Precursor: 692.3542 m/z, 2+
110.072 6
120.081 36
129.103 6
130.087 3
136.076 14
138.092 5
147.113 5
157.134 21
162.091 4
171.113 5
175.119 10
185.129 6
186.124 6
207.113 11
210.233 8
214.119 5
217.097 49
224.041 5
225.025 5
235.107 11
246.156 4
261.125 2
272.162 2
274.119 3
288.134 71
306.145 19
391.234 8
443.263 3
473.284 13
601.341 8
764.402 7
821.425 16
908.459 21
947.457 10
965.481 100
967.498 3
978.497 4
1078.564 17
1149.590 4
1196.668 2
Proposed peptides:
  FSAIGSGYQGGLAR - 99%
Mods: none; Formula: C61H94N18O19; Theoretical neutral mass: 1382.6943 Da; Error: -0.3 ppm; Intensity explained: 82%; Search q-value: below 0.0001; From protein: General stress protein 16U (yceD, P80875); Residues: 170-183; Taxon: Bacillus subtilis; Precursor neutral mass: 1382.694 Da; Residues the ladder does not order: F1-S2, G10-L12
Fragment matches: 175.119 (y1), 246.156 (y2), 473.284 (y5), 601.341 (y6), 764.402 (y7), 821.425 (y8), 908.459 (y9), 965.481 (y10), 1078.564 (y11), 235.107 (b2), 306.145 (b3), 217.097 (b2-H2O), 288.134 (b3-H2O), 207.113 (a2), 157.134 (internal-AI-CO), 171.113 (internal-IG), 185.129 (internal-AI), 272.162 (internal-SAI), 120.081 (imm(F)), 136.076 (imm(Y))

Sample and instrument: Taxonomy: Bacillus subtilis subsp. subtilis str. 168. Sample details: strain: 168. Digestion: trypsin. The experiment used Q Exactive as its mass spectrometer.